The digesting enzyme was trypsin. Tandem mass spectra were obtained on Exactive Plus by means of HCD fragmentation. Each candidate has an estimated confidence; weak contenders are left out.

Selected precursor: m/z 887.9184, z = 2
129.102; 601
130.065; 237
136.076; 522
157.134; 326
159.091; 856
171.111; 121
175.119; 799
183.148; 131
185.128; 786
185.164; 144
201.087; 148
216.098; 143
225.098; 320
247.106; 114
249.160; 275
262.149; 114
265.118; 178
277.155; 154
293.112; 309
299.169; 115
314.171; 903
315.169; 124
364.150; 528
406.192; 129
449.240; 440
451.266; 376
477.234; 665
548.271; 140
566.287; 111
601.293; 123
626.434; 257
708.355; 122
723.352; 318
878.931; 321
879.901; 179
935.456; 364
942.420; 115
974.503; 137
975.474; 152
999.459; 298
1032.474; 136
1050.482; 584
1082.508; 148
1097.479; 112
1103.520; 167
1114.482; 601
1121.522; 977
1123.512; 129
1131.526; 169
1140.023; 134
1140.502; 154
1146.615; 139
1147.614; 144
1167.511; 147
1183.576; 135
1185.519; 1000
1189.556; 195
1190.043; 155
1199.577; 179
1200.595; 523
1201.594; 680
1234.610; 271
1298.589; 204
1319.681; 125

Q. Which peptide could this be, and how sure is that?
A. IAEYIADGSM(ox)AADYIR
Est. probability: 99%
Next best: none

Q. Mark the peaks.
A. 175.119 -> y1 +R, 451.266 -> y3 +YI, 566.287 -> y4 +D, 999.459 -> y9, 1114.482 -> y10 +D, 1185.519 -> y11 +A, 1298.589 -> y12 +I, 185.128 -> b2 +IA, 314.171 -> b3 +E, 477.234 -> b4 +Y, 935.456 -> y9-CH4SO, 1050.482 -> y10-CH4SO, 1121.522 -> y11-CH4SO, 1167.511 -> y11-H2O, 1234.610 -> y12-CH4SO, 157.134 -> a2, 449.240 -> a4, 364.150 -> AEY internal, 136.076 -> immonium Y

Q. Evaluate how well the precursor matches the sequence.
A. Calculated m/z: 887.9195; error: -1.2 ppm.

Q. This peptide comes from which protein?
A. NADH-dependent phenylglyoxylate dehydrogenase subunit alpha (padG_1, A0A1J5NYW6, Neomoorella thermoacetica), residues 38 to 53 (shared; other genes: 2).